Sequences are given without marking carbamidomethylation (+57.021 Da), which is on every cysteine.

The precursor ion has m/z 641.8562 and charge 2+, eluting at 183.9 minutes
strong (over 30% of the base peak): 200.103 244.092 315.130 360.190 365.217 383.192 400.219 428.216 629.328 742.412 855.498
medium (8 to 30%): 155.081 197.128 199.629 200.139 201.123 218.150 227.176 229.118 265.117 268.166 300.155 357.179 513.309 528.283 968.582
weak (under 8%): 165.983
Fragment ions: {"y(2)": 218.150, "y(3)": 365.217, "y(4)": 528.283, "y(5)": 629.328, "y(6)": 742.412, "y(7)": 855.498, "y(8)": 968.582, "b(3)": 200.103, "b(4)": 315.130, "b(5)": 428.216, "y(2)-H2O": 200.139, "y(2)-NH3": 201.123, "a(5)": 400.219, "int. LI": 227.176, "int. DL": 229.118, "int. GAD": 244.092, "int. TY": 265.117, "int. ADL": 300.155, "int. GADL": 357.179}
Assignment: AGADLILTYFAK [confident]
Modifications: none | Formula: C61H95N13O17 | Calculated monoisotopic mass: 1281.6969 Da | Mass error: +0.7 ppm | Share of listed intensity explained: 82% | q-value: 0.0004 | Precursor neutral mass: 1281.698 Da | Order not shown by the fragments: A1-A3, A11-K12

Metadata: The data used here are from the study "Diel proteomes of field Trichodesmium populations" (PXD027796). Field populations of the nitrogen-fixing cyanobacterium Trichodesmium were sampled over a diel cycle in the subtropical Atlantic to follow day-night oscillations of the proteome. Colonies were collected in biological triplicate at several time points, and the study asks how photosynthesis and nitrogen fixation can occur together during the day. Digestion protease: trypsin. Acquired on Q Exactive HF.